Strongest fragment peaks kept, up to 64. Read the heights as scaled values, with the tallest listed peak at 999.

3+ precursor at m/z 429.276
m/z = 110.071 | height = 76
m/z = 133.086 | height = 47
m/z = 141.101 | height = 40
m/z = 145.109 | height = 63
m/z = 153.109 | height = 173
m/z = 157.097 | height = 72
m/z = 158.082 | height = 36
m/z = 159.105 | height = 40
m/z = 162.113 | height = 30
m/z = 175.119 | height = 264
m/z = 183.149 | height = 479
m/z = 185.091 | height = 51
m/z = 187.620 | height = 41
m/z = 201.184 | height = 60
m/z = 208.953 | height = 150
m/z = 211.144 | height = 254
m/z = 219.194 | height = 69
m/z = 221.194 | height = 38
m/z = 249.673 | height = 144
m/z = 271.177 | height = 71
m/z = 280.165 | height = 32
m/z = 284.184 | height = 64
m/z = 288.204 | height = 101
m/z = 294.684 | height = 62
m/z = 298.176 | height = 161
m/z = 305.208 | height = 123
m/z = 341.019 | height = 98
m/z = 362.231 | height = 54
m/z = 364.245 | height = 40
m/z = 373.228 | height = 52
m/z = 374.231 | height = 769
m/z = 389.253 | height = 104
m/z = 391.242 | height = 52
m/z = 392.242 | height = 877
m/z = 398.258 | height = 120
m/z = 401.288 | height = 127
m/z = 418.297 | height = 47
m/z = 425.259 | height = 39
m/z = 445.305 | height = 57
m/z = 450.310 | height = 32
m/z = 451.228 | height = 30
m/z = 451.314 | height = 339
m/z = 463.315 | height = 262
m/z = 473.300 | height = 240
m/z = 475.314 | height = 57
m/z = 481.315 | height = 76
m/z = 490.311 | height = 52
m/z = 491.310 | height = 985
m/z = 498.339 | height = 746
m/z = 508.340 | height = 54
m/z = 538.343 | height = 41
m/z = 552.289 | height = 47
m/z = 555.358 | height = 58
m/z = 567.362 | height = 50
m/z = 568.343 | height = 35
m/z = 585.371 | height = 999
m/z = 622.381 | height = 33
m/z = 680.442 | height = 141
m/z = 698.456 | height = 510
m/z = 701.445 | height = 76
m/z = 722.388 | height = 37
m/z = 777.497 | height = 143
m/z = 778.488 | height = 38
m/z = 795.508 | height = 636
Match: [+304.2054]-SVPLSPILR
How sure: confident
Matched intensity: 72% | Protein's organism: Phaeodactylum tricornutum | Neutral mass: 1284.806 Da | Residues whose order the peaks leave open: none
Ions assigned:
m/z = 110.071 | height = 76 | ann = n/a
m/z = 133.086 | height = 47 | ann = n/a
m/z = 141.101 | height = 40 | ann = n/a
m/z = 145.109 | height = 63 | ann = n/a
m/z = 153.109 | height = 173 | ann = n/a
m/z = 157.097 | height = 72 | ann = internal SP-CO
m/z = 158.082 | height = 36 | ann = n/a
m/z = 159.105 | height = 40 | ann = n/a
m/z = 162.113 | height = 30 | ann = n/a
m/z = 175.119 | height = 264 | ann = y1+
m/z = 183.149 | height = 479 | ann = internal PL-CO
m/z = 185.091 | height = 51 | ann = internal SP
m/z = 187.620 | height = 41 | ann = n/a
m/z = 201.184 | height = 60 | ann = n/a
m/z = 208.953 | height = 150 | ann = n/a
m/z = 211.144 | height = 254 | ann = internal PL
m/z = 219.194 | height = 69 | ann = n/a
m/z = 221.194 | height = 38 | ann = n/a
m/z = 249.673 | height = 144 | ann = y4++
m/z = 271.177 | height = 71 | ann = y2-NH3+
m/z = 280.165 | height = 32 | ann = internal PLS-H2O
m/z = 284.184 | height = 64 | ann = y5-H2O++
m/z = 288.204 | height = 101 | ann = y2+
m/z = 294.684 | height = 62 | ann = n/a
m/z = 298.176 | height = 161 | ann = internal PLS
m/z = 305.208 | height = 123 | ann = n/a
m/z = 341.019 | height = 98 | ann = n/a
m/z = 362.231 | height = 54 | ann = n/a
m/z = 364.245 | height = 40 | ann = a1+
m/z = 373.228 | height = 52 | ann = n/a
m/z = 374.231 | height = 769 | ann = n/a
m/z = 389.253 | height = 104 | ann = y7-H2O++
m/z = 391.242 | height = 52 | ann = n/a
m/z = 392.242 | height = 877 | ann = b1+
m/z = 398.258 | height = 120 | ann = y7++
m/z = 401.288 | height = 127 | ann = y3+
m/z = 418.297 | height = 47 | ann = n/a
m/z = 425.259 | height = 39 | ann = n/a
m/z = 445.305 | height = 57 | ann = n/a
m/z = 450.310 | height = 32 | ann = n/a
m/z = 451.228 | height = 30 | ann = n/a
m/z = 451.314 | height = 339 | ann = n/a
m/z = 463.315 | height = 262 | ann = a2+
m/z = 473.300 | height = 240 | ann = b2-H2O+
m/z = 475.314 | height = 57 | ann = n/a
m/z = 481.315 | height = 76 | ann = y4-NH3+
m/z = 490.311 | height = 52 | ann = n/a
m/z = 491.310 | height = 985 | ann = b2+
m/z = 498.339 | height = 746 | ann = y4+
m/z = 508.340 | height = 54 | ann = n/a
m/z = 538.343 | height = 41 | ann = n/a
m/z = 552.289 | height = 47 | ann = n/a
m/z = 555.358 | height = 58 | ann = n/a
m/z = 567.362 | height = 50 | ann = y5-H2O+
m/z = 568.343 | height = 35 | ann = y5-NH3+
m/z = 585.371 | height = 999 | ann = y5+
m/z = 622.381 | height = 33 | ann = n/a
m/z = 680.442 | height = 141 | ann = y6-H2O+
m/z = 698.456 | height = 510 | ann = y6+
m/z = 701.445 | height = 76 | ann = b4+
m/z = 722.388 | height = 37 | ann = n/a
m/z = 777.497 | height = 143 | ann = y7-H2O+
m/z = 778.488 | height = 38 | ann = y7-NH3+
m/z = 795.508 | height = 636 | ann = y7+

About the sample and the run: The sample analysed here came from Phaeodactylum tricornutum. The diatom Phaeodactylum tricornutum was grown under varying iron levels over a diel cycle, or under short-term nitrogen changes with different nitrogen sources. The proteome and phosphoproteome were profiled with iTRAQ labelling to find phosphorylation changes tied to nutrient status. Sample details: material: cells. The protein sample was treated with trypsin for digestion. Acquired on LTQ Orbitrap Velos.